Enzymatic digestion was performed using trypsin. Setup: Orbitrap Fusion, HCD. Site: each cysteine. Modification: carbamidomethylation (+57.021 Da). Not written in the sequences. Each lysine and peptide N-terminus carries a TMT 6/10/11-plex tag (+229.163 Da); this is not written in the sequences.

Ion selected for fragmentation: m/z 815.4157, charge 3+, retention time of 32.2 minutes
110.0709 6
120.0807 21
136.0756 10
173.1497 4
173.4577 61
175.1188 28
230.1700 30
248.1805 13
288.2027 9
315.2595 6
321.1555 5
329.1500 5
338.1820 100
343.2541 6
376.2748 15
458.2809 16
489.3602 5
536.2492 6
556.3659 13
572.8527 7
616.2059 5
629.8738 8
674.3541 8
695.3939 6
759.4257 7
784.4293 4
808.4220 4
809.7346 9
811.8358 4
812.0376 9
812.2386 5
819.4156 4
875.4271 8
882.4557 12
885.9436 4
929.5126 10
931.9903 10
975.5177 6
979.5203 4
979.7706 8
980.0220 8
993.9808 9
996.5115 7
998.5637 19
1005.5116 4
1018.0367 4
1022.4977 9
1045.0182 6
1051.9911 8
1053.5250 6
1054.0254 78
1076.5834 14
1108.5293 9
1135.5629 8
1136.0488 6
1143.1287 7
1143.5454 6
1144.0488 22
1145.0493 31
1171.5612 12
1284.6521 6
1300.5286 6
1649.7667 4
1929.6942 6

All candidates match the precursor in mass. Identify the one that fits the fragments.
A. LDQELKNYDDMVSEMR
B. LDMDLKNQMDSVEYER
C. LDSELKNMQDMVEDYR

Result: C, LDSELKNMQDMVEDYR. Matching the b and y ions to the spectrum gives 6 for A, 5 for B and 17 for C.

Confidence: 0.99
Labelled peaks: 136.08 Y immonium | 175.12 y1 | 230.17 whole tag | 315.26 a1 | 321.16 y2-17 | 338.18 y2 | 343.25 b1 | 458.28 b2 | 572.85 b6(2+) | 629.87 b7(2+) | 674.35 b4 | 695.39 b8(2+) | 759.43 b9(2+) | 808.42 b10-17(2+) | 809.73 prec-17(3+) | 882.46 b11(2+) | 885.94 y12(2+) | 931.99 b12(2+) | 993.98 y14(2+) | 996.51 b13(2+) | 1045.02 b14-18(2+) | 1054.03 b14(2+) | 1135.56 b15(2+) | 1300.53 y10